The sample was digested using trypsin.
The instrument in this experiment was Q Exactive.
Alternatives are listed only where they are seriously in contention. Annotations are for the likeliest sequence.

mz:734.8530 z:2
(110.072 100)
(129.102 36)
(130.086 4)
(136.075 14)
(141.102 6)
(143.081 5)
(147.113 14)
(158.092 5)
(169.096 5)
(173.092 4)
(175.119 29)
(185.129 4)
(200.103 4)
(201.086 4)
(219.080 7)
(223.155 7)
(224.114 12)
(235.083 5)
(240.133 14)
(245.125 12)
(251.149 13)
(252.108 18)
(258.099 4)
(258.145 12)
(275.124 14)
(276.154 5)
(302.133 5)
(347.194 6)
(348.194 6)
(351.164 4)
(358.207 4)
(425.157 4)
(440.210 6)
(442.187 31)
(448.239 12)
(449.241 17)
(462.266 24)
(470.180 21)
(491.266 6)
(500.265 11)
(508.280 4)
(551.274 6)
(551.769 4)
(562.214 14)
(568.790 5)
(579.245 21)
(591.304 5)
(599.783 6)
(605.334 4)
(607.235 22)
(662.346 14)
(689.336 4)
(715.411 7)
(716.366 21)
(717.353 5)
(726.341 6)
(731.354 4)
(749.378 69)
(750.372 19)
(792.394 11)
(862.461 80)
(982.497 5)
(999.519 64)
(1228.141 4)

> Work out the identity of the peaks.
110.072 = imm(H), 158.092 = y1-NH3, 173.092 = internal AE-CO, 175.119 = y1, 201.086 = internal AE, 219.080 = b2, 223.155 = internal HL-CO, 224.114 = internal NH-CO, 245.125 = y2-NH3, 251.149 = internal HL, 252.108 = internal NH, 275.124 = internal HH, 358.207 = y3-NH3, 442.187 = a4, 462.266 = y4, 470.180 = b4, 500.265 = y9++, 568.790 = y10++, 579.245 = a5, 591.304 = y5, 607.235 = b5, 662.346 = y6, 726.341 = precursor-NH3++, 749.378 = y7, 862.461 = y8, 982.497 = y9-NH3, 999.519 = y9

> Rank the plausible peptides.
SMNHHLSAESLSR
How sure: confident